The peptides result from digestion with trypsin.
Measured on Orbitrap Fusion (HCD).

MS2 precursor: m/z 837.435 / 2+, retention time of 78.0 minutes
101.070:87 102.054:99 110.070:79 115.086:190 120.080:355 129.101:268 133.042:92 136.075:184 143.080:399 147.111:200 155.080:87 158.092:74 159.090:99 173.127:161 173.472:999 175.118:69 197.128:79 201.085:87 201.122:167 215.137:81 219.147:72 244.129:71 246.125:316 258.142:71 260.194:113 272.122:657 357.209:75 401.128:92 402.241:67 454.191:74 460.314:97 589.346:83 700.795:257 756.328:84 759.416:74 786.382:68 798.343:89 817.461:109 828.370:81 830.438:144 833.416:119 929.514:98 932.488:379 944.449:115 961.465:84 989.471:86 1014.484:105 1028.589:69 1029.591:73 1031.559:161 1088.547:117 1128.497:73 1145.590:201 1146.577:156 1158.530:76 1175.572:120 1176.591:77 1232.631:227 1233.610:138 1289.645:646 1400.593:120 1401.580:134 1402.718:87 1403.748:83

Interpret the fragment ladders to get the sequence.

Converting the precursor at m/z 837.435 (2+) to neutral mass gives 1672.855 Da.

For the y series, read from the C-terminus and start from water plus a proton (19.018):
y1 147.111: +128.093 = K
y2 260.194: +113.083 = L/I
y4 460.314: +200.120 = maybe L/I + S, or T + V; order not shown
y5 589.346: +129.032 = E
y7 817.461: +228.115 = maybe D + L/I, or E + V; order not shown
y8 932.488: +115.027 = D
y9 1031.559: +99.071 = V
y10 1145.590: +114.031 = N
y11 1232.631: +87.041 = S
y12 1289.645: +57.014 = G
y13 1402.718: +113.073 = L/I
Gap from the last y ion to MH+: 271.14 = maybe D + R; order not shown

b series read N-terminus first; origin at a proton (1.007):
b2 143.080: +142.073 = tentatively A + A
b3 272.122: +129.042 = E

What the steps support is <gap 142.073>ELGSNVD<gap 228.115>E<gap 200.120>LK; they leave the rest open. Each L may be isoleucine.

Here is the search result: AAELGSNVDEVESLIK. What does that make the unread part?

- AA: calculated 142.074, observed 142.073
- EV: calculated 228.111, observed 228.115
- SL: calculated 200.116, observed 200.120
The peptide's calculated mass is 1672.852 Da.

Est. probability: 99%
Assigned peaks: {"y1": 147.111, "y2": 260.194, "y4": 460.314, "y5": 589.346, "y7": 817.461, "y8": 932.488, "y9": 1031.559, "y10": 1145.590, "y11": 1232.631, "y12": 1289.645, "y13": 1402.718, "b2": 143.080, "b3": 272.122, "y1-H2O": 129.101, "a2": 115.086, "a3": 244.129, "LGS internal": 258.142, "immonium E": 102.054}